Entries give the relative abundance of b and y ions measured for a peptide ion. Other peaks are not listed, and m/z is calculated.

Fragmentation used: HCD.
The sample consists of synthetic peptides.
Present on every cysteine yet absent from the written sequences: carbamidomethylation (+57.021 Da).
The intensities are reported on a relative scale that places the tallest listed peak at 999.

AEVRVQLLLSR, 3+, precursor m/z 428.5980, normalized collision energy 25
175.12	27	y1
188.12	7	y3²⁺
201.09	129	b2
228.63	10	b4²⁺
244.66	18	y4²⁺
262.15	61	y2
278.17	3	b5²⁺
300.16	5	b3
301.21	3	y5²⁺
342.20	60	b6²⁺
375.24	278	y3
398.74	31	b7²⁺
455.28	2	b8²⁺
456.26	17	b4
488.32	191	y4
492.82	102	y8²⁺
542.35	999	y9²⁺
555.32	23	b5
601.40	100	y5
606.87	263	y10²⁺
683.38	119	b6
729.46	11	y6
796.47	128	b7
828.53	11	y7
909.55	17	b8

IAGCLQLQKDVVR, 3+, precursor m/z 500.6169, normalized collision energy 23
175.12	14	y1
185.13	217	b2
242.15	23	b3
308.69	5	y5²⁺
372.72	5	y6²⁺
373.26	11	y3
402.18	8	b4
429.26	16	y7²⁺
488.28	16	y4
493.29	16	y8²⁺
549.84	46	y9²⁺
564.30	8	b10²⁺
613.83	9	b11²⁺
616.38	8	y5
629.85	54	y10²⁺
643.32	14	b6
658.36	999	y11²⁺
693.88	663	y12²⁺

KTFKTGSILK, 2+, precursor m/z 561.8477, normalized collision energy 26
147.11	653	y1
230.15	127	b2
260.20	261	y2
447.28	105	y8²⁺
488.79	245	b9²⁺
497.80	893	y9²⁺
505.31	192	b4
517.33	98	y5
606.36	71	b5
618.38	331	y6
746.48	333	y7
863.50	365	b8
893.55	726	y8
976.58	848	b9
994.59	999	y9

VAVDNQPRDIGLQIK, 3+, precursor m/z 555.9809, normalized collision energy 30
147.11	120	y1
171.11	371	b2
260.20	127	y2
270.18	9	b3
385.21	8	b4
388.26	11	y3
520.32	62	y9²⁺
554.79	12	b10²⁺
558.36	33	y5
584.35	23	y10²⁺
641.37	317	y11²⁺
671.45	52	y6
698.88	579	y12²⁺
748.41	999	y13²⁺
783.93	753	y14²⁺
995.49	12	b9
1039.63	49	y9
1108.57	60	b10